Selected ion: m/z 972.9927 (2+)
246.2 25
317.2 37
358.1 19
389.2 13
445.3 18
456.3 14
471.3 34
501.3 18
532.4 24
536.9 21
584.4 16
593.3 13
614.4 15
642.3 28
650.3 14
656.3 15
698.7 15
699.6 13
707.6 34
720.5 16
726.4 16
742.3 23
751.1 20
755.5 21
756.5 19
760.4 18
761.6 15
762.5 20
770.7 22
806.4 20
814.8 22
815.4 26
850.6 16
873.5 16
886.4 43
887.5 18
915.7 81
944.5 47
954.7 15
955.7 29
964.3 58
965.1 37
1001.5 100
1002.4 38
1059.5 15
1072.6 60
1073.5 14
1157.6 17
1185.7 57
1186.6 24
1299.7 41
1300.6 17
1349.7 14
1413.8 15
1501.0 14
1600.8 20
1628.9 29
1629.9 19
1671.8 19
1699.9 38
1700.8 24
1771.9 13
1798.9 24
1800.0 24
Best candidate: DRLAGEIMDALNNSGAAVK [very high, 99%]
Chemical formula: C80H137N25O29S; Calculated monoisotopic mass: 1943.9735 Da; Error: -1.4 ppm; Intensity explained: 70%; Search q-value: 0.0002
Peak identities:
* 246.2 = y2
* 317.2 = y3
* 445.3 = y5
* 456.3 = b4
* 501.3 = b9++
* 532.4 = y6
* 536.9 = b10++
* 614.4 = a6
* 642.3 = b6
* 707.6 = b13++
* 751.1 = b14++
* 755.5 = b7
* 760.4 = y8
* 850.6 = b17++
* 873.5 = y9
* 886.4 = b8
* 887.5 = b8 13C
* 915.7 = y18++
* 944.5 = y10
* 964.3 = p-H2O++
* 1001.5 = b9
* 1002.4 = b9 13C
* 1059.5 = y11
* 1072.6 = b10
* 1073.5 = b10 13C
* 1157.6 = a11
* 1185.7 = b11
* 1186.6 = b11 13C
* 1299.7 = b12
* 1300.6 = b12 13C
* 1413.8 = b13
* 1600.8 = a16
* 1628.9 = b16
* 1629.9 = b16 13C
* 1699.9 = b17
* 1700.8 = b17 13C
* 1798.9 = b18
* 1800.0 = b18 13C

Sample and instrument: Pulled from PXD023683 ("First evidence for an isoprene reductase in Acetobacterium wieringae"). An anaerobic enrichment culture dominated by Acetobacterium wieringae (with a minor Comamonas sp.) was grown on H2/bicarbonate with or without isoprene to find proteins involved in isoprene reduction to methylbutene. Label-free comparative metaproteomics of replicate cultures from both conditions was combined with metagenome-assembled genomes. Recorded for this sample: organism: enrichment culture (Acetobacterium wieringae and Comamonas sp.); material: cells; medium: H2/bicarbonate minimal medium; treatment: isoprene; time: 10 days. Protein cleavage by trypsin. Spectra were recorded on Orbitrap Fusion Lumos using HCD fragmentation. Fragment m/z values are accurate only to about 0.5.